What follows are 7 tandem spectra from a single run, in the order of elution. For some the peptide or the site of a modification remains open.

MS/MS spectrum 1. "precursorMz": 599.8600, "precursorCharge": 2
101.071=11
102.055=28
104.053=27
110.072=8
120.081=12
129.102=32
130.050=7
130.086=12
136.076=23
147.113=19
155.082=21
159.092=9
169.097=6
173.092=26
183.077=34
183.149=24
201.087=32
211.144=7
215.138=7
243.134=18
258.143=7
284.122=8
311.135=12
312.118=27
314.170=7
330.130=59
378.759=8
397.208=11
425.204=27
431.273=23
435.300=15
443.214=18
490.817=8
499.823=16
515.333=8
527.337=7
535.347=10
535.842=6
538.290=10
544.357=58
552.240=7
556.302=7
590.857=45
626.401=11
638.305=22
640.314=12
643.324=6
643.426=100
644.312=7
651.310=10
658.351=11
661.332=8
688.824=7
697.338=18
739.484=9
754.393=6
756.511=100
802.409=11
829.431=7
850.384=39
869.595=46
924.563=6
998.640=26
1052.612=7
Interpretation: EAELLVLRQK (confidence 99%)
Chemical formula: C53H95N15O16
Calculated mass: 1197.7081 Da
Cleavages seen: 7 of 9
From protein: Neurofilament light polypeptide (Nefl, P08551)
Species: Mus musculus
Measured neutral mass: 1197.705 Da
Order not shown by the fragments: E1-A2, R8-Q9
Fragment matches:
101.071=11 = imm Q
102.055=28 = a1
104.053=27 = n/a
110.072=8 = n/a
120.081=12 = n/a
129.102=32 = y1-H2O
130.050=7 = n/a
130.086=12 = y1-NH3
136.076=23 = n/a
147.113=19 = y1
155.082=21 = n/a
159.092=9 = n/a
169.097=6 = n/a
173.092=26 = a2
183.077=34 = b2-H2O
183.149=24 = n/a
201.087=32 = b2
211.144=7 = n/a
215.138=7 = EL-CO internal
243.134=18 = EL internal
258.143=7 = y2-NH3
284.122=8 = n/a
311.135=12 = n/a
312.118=27 = b3-H2O
314.170=7 = AEL internal
330.130=59 = b3
378.759=8 = y6^2
397.208=11 = n/a
425.204=27 = b4-H2O
431.273=23 = y3
435.300=15 = y7^2
443.214=18 = b4
490.817=8 = y8-H2O^2
499.823=16 = y8^2
515.333=8 = n/a
527.337=7 = y4-NH3
535.347=10 = n/a
535.842=6 = n/a
538.290=10 = b5-H2O
544.357=58 = y4
552.240=7 = n/a
556.302=7 = b5
590.857=45 = prec-H2O^2
626.401=11 = y5-NH3
638.305=22 = n/a
640.314=12 = n/a
643.324=6 = n/a
643.426=100 = y5
644.312=7 = n/a
651.310=10 = n/a
658.351=11 = n/a
661.332=8 = n/a
688.824=7 = n/a
697.338=18 = n/a
739.484=9 = y6-NH3
754.393=6 = n/a
756.511=100 = y6
802.409=11 = n/a
829.431=7 = n/a
850.384=39 = n/a
869.595=46 = y7
924.563=6 = n/a
998.640=26 = y8
1052.612=7 = b9

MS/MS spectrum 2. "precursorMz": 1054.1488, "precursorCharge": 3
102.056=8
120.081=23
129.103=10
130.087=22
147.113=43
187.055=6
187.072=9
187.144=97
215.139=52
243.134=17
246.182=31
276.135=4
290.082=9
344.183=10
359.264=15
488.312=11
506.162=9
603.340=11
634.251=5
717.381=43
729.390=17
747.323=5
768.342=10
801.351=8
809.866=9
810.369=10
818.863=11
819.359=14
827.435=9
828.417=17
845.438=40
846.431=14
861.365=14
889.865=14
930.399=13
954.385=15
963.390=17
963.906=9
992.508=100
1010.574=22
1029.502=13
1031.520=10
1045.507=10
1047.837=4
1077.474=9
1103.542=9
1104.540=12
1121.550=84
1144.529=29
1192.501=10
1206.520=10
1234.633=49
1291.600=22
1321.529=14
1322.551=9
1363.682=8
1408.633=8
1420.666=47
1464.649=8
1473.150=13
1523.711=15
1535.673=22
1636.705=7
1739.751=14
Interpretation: TIEGTARGGGEDFEDTCGELEFQNDEIVK picked at isotope +1 (confidence 99%)
Chemical formula: C132H203N35O53S
Calculated mass: 3158.3986 Da
Cleavages seen: 20 of 28
From protein: Sodium/calcium exchanger 1 (Slc8a1, G3X9J1)
Species: Mus musculus
Measured neutral mass: 3159.425 Da (M+1 peak)
Order not shown by the fragments: T1-I2, G4-R7, G8-E11, E14-D15
Fragment matches:
102.056=8 = imm E
120.081=23 = imm F
129.103=10 = y1-H2O
130.087=22 = y1-NH3
147.113=43 = y1
187.055=6 = n/a
187.072=9 = EG internal
187.144=97 = a2
215.139=52 = b2
243.134=17 = IE internal
246.182=31 = y2
276.135=4 = FQ internal
290.082=9 = CGE internal
344.183=10 = b3
359.264=15 = y3
488.312=11 = y4
506.162=9 = n/a
603.340=11 = y5
634.251=5 = n/a
717.381=43 = y6
729.390=17 = b7
747.323=5 = n/a
768.342=10 = b15^2
801.351=8 = n/a
809.866=9 = b16-H2O^2
810.369=10 = b16-H2O^2 13C
818.863=11 = b16^2
819.359=14 = b16^2 13C
827.435=9 = y7-H2O
828.417=17 = y7-NH3
845.438=40 = y7
846.431=14 = n/a
861.365=14 = b17-H2O^2
889.865=14 = b18-H2O^2
930.399=13 = n/a
954.385=15 = b19-H2O^2
963.390=17 = b19^2
963.906=9 = n/a
992.508=100 = y8
1010.574=22 = n/a
1029.502=13 = b11
1031.520=10 = n/a
1045.507=10 = n/a
1047.837=4 = n/a
1077.474=9 = n/a
1103.542=9 = y9-H2O
1104.540=12 = y9-NH3
1121.550=84 = y9
1144.529=29 = b12
1192.501=10 = n/a
1206.520=10 = n/a
1234.633=49 = y10
1291.600=22 = b13
1321.529=14 = n/a
1322.551=9 = n/a
1363.682=8 = y11
1408.633=8 = y26^2
1420.666=47 = n/a
1464.649=8 = y27-NH3^2
1473.150=13 = y27^2
1523.711=15 = y13
1535.673=22 = b15
1636.705=7 = b16
1739.751=14 = b17

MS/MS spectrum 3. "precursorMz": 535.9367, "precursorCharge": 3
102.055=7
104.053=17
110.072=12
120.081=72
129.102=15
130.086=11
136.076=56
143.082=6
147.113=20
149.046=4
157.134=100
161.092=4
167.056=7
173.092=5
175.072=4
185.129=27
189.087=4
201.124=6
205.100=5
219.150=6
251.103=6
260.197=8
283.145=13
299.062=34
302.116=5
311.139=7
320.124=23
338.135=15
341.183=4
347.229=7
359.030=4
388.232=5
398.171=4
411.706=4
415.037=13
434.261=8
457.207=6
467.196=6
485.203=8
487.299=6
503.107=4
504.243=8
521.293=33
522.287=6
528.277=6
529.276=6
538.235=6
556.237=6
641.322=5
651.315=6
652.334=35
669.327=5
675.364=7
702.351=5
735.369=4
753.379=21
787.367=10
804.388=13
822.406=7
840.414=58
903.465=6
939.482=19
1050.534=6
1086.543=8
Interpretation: AISSYFVST(-18.01)M(+15.99)SSSIK (confidence 45%); AISSYFVS(-18.01)TM(+15.99)SSSIK (confidence 30%); AISS(-18.01)YFVSTM(+15.99)SSSIK (confidence 5%); AIS(-18.01)SYFVSTM(+15.99)SSSIK (confidence 5%)
Too few site-determining ions to place the modification firmly.
From protein: Core histone macro-H2A.1 (Macroh2a1, Q9QZQ8)
Species: Mus musculus
Measured neutral mass: 1604.788 Da
Fragment matches for the first candidate:
102.055=7 = n/a
104.053=17 = imm M
110.072=12 = n/a
120.081=72 = imm F
129.102=15 = y1-H2O
130.086=11 = y1-NH3
136.076=56 = imm Y
143.082=6 = n/a
147.113=20 = y1
149.046=4 = n/a
157.134=100 = a2
161.092=4 = n/a
167.056=7 = n/a
173.092=5 = n/a
175.072=4 = SS internal
185.129=27 = b2
189.087=4 = n/a
201.124=6 = IS internal
205.100=5 = n/a
219.150=6 = n/a
251.103=6 = SY internal
260.197=8 = y2
283.145=13 = YF-CO internal
299.062=34 = n/a
302.116=5 = n/a
311.139=7 = YF internal
320.124=23 = SSY-H2O internal
338.135=15 = SSY internal
341.183=4 = b4-H2O
347.229=7 = y3
359.030=4 = n/a
388.232=5 = n/a
398.171=4 = SYF internal
411.706=4 = n/a
415.037=13 = n/a
434.261=8 = y4
457.207=6 = n/a
467.196=6 = n/a
485.203=8 = SSYF internal
487.299=6 = n/a
503.107=4 = n/a
504.243=8 = b5-H2O
521.293=33 = y5
522.287=6 = n/a
528.277=6 = n/a
529.276=6 = n/a
538.235=6 = n/a
556.237=6 = n/a
641.322=5 = n/a
651.315=6 = b6-H2O
652.334=35 = n/a
669.327=5 = b6
675.364=7 = n/a
702.351=5 = n/a
735.369=4 = n/a
753.379=21 = n/a
787.367=10 = n/a
804.388=13 = n/a
822.406=7 = n/a
840.414=58 = n/a
903.465=6 = n/a
939.482=19 = n/a
1050.534=6 = n/a
1086.543=8 = n/a

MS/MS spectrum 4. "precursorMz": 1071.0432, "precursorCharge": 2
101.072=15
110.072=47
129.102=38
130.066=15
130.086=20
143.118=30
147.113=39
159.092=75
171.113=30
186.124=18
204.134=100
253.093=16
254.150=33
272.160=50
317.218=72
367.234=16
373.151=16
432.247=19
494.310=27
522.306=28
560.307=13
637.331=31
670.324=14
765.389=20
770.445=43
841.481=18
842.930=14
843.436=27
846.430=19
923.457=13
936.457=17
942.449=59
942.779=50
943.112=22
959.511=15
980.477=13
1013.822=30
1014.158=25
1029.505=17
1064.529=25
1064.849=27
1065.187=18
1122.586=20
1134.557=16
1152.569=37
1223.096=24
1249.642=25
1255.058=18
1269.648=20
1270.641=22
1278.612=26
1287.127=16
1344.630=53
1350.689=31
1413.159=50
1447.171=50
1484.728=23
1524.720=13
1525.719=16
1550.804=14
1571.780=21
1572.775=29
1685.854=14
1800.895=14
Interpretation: SLNEFSITGSTYAPIGEVQK (confidence 85%)
Chemical formula: C95H149N23O33
Calculated mass: 2140.0688 Da
Cleavages seen: 7 of 19
From protein: Sarcoplasmic/endoplasmic reticulum calcium ATPase 2 (Atp2a2, O55143)
Species: Mus musculus
Measured neutral mass: 2140.072 Da
Order not shown by the fragments: S1-F5, S6-I7, G9-Y12, P14-I15, G16-Q19
Fragment matches:
101.072=15 = imm Q
110.072=47 = n/a
129.102=38 = y1-H2O
130.066=15 = n/a
130.086=20 = y1-NH3
143.118=30 = n/a
147.113=39 = y1
159.092=75 = n/a
171.113=30 = n/a
186.124=18 = n/a
204.134=100 = n/a
253.093=16 = n/a
254.150=33 = n/a
272.160=50 = n/a
317.218=72 = n/a
367.234=16 = n/a
373.151=16 = n/a
432.247=19 = n/a
494.310=27 = n/a
522.306=28 = n/a
560.307=13 = y5
637.331=31 = n/a
670.324=14 = n/a
765.389=20 = n/a
770.445=43 = y7
841.481=18 = y8
842.930=14 = n/a
843.436=27 = n/a
846.430=19 = n/a
923.457=13 = n/a
936.457=17 = n/a
942.449=59 = n/a
942.779=50 = n/a
943.112=22 = n/a
959.511=15 = n/a
980.477=13 = n/a
1013.822=30 = n/a
1014.158=25 = n/a
1029.505=17 = n/a
1064.529=25 = n/a
1064.849=27 = n/a
1065.187=18 = n/a
1122.586=20 = n/a
1134.557=16 = n/a
1152.569=37 = n/a
1223.096=24 = n/a
1249.642=25 = y12
1255.058=18 = n/a
1269.648=20 = n/a
1270.641=22 = n/a
1278.612=26 = n/a
1287.127=16 = n/a
1344.630=53 = n/a
1350.689=31 = y13
1413.159=50 = n/a
1447.171=50 = n/a
1484.728=23 = n/a
1524.720=13 = n/a
1525.719=16 = n/a
1550.804=14 = y15
1571.780=21 = n/a
1572.775=29 = n/a
1685.854=14 = n/a
1800.895=14 = n/a

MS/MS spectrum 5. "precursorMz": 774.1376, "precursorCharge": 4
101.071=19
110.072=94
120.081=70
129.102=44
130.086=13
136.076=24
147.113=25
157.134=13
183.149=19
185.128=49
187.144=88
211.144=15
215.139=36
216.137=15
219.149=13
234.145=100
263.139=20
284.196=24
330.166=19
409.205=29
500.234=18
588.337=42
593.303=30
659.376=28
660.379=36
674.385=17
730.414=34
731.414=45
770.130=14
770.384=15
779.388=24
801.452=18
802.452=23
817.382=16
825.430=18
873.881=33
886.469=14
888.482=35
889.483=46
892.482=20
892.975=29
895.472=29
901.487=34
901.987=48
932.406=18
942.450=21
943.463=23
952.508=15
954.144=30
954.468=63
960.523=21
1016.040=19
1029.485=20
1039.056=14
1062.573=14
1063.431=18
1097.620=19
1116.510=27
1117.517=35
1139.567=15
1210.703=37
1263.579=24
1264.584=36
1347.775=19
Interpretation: PLLFRPIMELHPEDTLQMDSHMLDSK (confidence 90%)
Chemical formula: C136H217N35O41S3
Calculated mass: 3092.5133 Da
Cleavages seen: 11 of 25
From protein: Leucine carboxyl methyltransferase 1 (Lcmt1, A2RTH5)
Species: Mus musculus
Measured neutral mass: 3092.521 Da
Order not shown by the fragments: P1-L2, L3-E9, P12-T15, L16-Q17, S20-H21, M22-D24
Fragment matches:
101.071=19 = imm Q
110.072=94 = imm H
120.081=70 = imm F
129.102=44 = y1-H2O
130.086=13 = y1-NH3
136.076=24 = n/a
147.113=25 = y1
157.134=13 = n/a
183.149=19 = a2
185.128=49 = n/a
187.144=88 = n/a
211.144=15 = b2
215.139=36 = n/a
216.137=15 = y2-H2O
219.149=13 = n/a
234.145=100 = y2
263.139=20 = n/a
284.196=24 = n/a
330.166=19 = DTL internal
409.205=29 = n/a
500.234=18 = n/a
588.337=42 = n/a
593.303=30 = y5
659.376=28 = n/a
660.379=36 = n/a
674.385=17 = b11^2
730.414=34 = n/a
731.414=45 = n/a
770.130=14 = n/a
770.384=15 = n/a
779.388=24 = n/a
801.452=18 = n/a
802.452=23 = n/a
817.382=16 = y7
825.430=18 = n/a
873.881=33 = y15^2
886.469=14 = b15-H2O^2
888.482=35 = n/a
889.483=46 = n/a
892.482=20 = n/a
892.975=29 = n/a
895.472=29 = b15^2
901.487=34 = n/a
901.987=48 = n/a
932.406=18 = y8
942.450=21 = n/a
943.463=23 = n/a
952.508=15 = n/a
954.144=30 = b24^3
954.468=63 = n/a
960.523=21 = n/a
1016.040=19 = b17^2
1029.485=20 = n/a
1039.056=14 = n/a
1062.573=14 = n/a
1063.431=18 = n/a
1097.620=19 = b9
1116.510=27 = n/a
1117.517=35 = n/a
1139.567=15 = n/a
1210.703=37 = b10
1263.579=24 = n/a
1264.584=36 = n/a
1347.775=19 = b11

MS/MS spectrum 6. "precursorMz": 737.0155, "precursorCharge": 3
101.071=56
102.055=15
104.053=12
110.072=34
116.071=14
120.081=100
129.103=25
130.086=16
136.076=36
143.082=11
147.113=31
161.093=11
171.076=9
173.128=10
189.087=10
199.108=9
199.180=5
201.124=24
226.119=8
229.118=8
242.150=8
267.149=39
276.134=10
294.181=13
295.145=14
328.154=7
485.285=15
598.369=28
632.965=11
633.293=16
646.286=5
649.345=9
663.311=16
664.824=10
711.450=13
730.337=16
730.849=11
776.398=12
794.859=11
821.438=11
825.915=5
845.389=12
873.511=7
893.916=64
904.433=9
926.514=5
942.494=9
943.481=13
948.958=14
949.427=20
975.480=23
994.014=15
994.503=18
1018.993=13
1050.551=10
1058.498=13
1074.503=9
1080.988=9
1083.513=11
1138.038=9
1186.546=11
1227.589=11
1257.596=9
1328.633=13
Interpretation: FFQPTEMAAQDFFQRW(+31.99)K (confidence 85%)
Chemical formula: C103H141N25O28S
Calculated mass: 2208.0099 Da
Cleavages seen: 12 of 16
From protein: AP-2 complex subunit alpha-1 (Ap2a1, P17426)
Species: Mus musculus
Measured neutral mass: 2208.025 Da
Order not shown by the fragments: Q14-W16
Fragment matches:
101.071=56 = imm Q
102.055=15 = imm E
104.053=12 = imm M
110.072=34 = n/a
116.071=14 = n/a
120.081=100 = imm F
129.103=25 = y1-H2O
130.086=16 = y1-NH3
136.076=36 = n/a
143.082=11 = n/a
147.113=31 = y1
161.093=11 = n/a
171.076=9 = n/a
173.128=10 = n/a
189.087=10 = n/a
199.108=9 = n/a
199.180=5 = n/a
201.124=24 = n/a
226.119=8 = n/a
229.118=8 = n/a
242.150=8 = n/a
267.149=39 = a2
276.134=10 = n/a
294.181=13 = n/a
295.145=14 = b2
328.154=7 = n/a
485.285=15 = n/a
598.369=28 = n/a
632.965=11 = n/a
633.293=16 = n/a
646.286=5 = n/a
649.345=9 = y4
663.311=16 = n/a
664.824=10 = y10^2
711.450=13 = n/a
730.337=16 = y11^2
730.849=11 = n/a
776.398=12 = n/a
794.859=11 = y12^2
821.438=11 = n/a
825.915=5 = n/a
845.389=12 = y13^2
873.511=7 = n/a
893.916=64 = y14^2
904.433=9 = n/a
926.514=5 = n/a
942.494=9 = n/a
943.481=13 = y6
948.958=14 = n/a
949.427=20 = y15-NH3^2
975.480=23 = n/a
994.014=15 = n/a
994.503=18 = n/a
1018.993=13 = n/a
1050.551=10 = n/a
1058.498=13 = y7
1074.503=9 = n/a
1080.988=9 = n/a
1083.513=11 = n/a
1138.038=9 = n/a
1186.546=11 = y8
1227.589=11 = n/a
1257.596=9 = y9
1328.633=13 = y10

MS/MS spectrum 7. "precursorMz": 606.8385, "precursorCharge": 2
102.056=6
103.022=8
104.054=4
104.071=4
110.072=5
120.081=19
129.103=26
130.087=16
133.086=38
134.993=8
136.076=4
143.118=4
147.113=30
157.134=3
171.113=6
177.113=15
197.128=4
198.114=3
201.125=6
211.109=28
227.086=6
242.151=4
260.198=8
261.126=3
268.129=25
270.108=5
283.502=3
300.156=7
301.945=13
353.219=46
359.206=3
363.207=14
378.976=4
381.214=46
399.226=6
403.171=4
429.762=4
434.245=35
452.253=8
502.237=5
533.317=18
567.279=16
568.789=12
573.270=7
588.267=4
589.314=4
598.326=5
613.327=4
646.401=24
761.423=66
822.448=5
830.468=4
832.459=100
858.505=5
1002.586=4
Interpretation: LN(-17.03)GLADLVACIK (confidence 75%)
Measured neutral mass: 1211.662 Da
Fragment matches:
102.056=6 = n/a
103.022=8 = n/a
104.054=4 = n/a
104.071=4 = n/a
110.072=5 = n/a
120.081=19 = n/a
129.103=26 = y1-H2O
130.087=16 = y1-NH3
133.086=38 = n/a
134.993=8 = n/a
136.076=4 = n/a
143.118=4 = GL-CO internal
147.113=30 = y1
157.134=3 = n/a
171.113=6 = GL internal
177.113=15 = n/a
197.128=4 = n/a
198.114=3 = n/a
201.125=6 = n/a
211.109=28 = b2
227.086=6 = n/a
242.151=4 = GLA internal
260.198=8 = y2
261.126=3 = n/a
268.129=25 = b3
270.108=5 = n/a
283.502=3 = n/a
300.156=7 = LAD internal
301.945=13 = n/a
353.219=46 = a4
359.206=3 = n/a
363.207=14 = y3
378.976=4 = n/a
381.214=46 = b4
399.226=6 = ADLV internal
403.171=4 = n/a
429.762=4 = n/a
434.245=35 = y4
452.253=8 = b5
502.237=5 = n/a
533.317=18 = y5
567.279=16 = b6
568.789=12 = n/a
573.270=7 = n/a
588.267=4 = n/a
589.314=4 = n/a
598.326=5 = prec-NH3^2
613.327=4 = n/a
646.401=24 = y6
761.423=66 = y7
822.448=5 = n/a
830.468=4 = n/a
832.459=100 = y8
858.505=5 = n/a
1002.586=4 = n/a

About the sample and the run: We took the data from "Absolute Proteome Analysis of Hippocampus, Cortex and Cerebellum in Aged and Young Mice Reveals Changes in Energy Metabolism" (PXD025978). Biological source: Mus musculus. Experimental condition: strain: C57BL/10J; extract: SDS lysate, MED FASP LysC and trypsin digest. The peptides result from digestion with trypsin. Instrument: Q Exactive HF (fragmentation by HCD).